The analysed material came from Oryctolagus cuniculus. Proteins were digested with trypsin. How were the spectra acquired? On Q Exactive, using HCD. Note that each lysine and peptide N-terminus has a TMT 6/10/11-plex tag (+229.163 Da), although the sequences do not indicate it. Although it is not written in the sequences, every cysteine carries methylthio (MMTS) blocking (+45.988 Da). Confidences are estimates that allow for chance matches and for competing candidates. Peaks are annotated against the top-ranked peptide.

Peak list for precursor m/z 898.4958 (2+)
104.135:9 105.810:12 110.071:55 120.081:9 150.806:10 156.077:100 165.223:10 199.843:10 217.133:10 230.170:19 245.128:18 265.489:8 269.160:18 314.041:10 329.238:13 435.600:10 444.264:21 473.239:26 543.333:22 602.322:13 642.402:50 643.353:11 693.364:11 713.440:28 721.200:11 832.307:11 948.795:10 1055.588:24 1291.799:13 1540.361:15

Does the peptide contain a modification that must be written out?
No modifications to list.

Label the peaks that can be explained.
110.071 (imm. H), 120.081 (imm. F), 156.077 (y1+), 217.133 (PF-CO internal), 230.170 (cleaved tag), 245.128 (PF internal), 269.160 (y2+), 329.238 (b1+), 444.264 (b2+), 473.239 (DPFI internal), 543.333 (b3+), 642.402 (b4+), 713.440 (b5+), 1055.588 (b8+)

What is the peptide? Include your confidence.
VDVVAINDPFIDLH - 99%

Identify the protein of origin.
Glyceraldehyde-3-phosphate dehydrogenase (GAPDH, P46406), residues 26 to 39; it is shared, with other genes numbering 2.

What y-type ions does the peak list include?
y1 and y2.

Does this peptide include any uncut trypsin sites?
None.